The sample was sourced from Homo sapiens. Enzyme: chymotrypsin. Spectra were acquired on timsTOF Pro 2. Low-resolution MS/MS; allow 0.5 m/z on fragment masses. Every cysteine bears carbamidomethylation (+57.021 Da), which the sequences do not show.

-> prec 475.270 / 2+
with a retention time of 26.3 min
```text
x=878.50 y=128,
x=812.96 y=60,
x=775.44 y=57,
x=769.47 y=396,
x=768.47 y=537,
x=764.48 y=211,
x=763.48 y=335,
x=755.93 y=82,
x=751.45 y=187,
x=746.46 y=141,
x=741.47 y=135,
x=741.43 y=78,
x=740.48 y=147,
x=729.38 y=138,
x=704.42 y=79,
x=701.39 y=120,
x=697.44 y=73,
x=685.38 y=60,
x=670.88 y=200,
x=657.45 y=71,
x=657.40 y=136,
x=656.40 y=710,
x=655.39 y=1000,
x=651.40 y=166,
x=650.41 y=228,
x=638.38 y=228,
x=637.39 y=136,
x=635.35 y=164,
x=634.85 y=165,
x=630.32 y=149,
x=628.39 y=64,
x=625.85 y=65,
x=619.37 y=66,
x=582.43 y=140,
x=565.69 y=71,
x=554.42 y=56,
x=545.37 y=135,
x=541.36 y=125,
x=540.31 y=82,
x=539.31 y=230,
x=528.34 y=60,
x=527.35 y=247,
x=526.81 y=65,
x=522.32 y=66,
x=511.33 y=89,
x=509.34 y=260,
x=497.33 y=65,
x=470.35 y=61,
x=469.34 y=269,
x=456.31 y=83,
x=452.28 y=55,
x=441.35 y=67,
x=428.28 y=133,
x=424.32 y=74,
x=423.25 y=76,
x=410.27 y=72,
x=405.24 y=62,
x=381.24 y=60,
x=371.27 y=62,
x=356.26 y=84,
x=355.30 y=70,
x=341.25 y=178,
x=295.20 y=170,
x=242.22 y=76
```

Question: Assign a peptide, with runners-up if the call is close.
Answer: ADLKVQLY
Chance of being right: 98%

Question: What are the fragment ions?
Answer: 295.20 is y2; 423.25 is y3; 522.32 is y4; 650.41 is y5; 763.48 is y6; 878.50 is y7; 428.28 is b4; 527.35 is b5; 655.39 is b6; 768.47 is b7; 405.24 is y3-H2O; 746.46 is y6-NH3; 410.27 is b4-H2O; 509.34 is b5-H2O; 637.39 is b6-H2O; 638.38 is b6-NH3; 751.45 is b7-NH3; 740.48 is a7; 528.34 is b5 isotope; 764.48 is y6 isotope

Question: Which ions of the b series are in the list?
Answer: b4, b5, b6 and b7.

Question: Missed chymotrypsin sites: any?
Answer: Yes, 2: after L3 and L7.

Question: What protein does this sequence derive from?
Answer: Prefoldin subunit 4 (PFDN4, Q9NQP4), residues 113 to 120.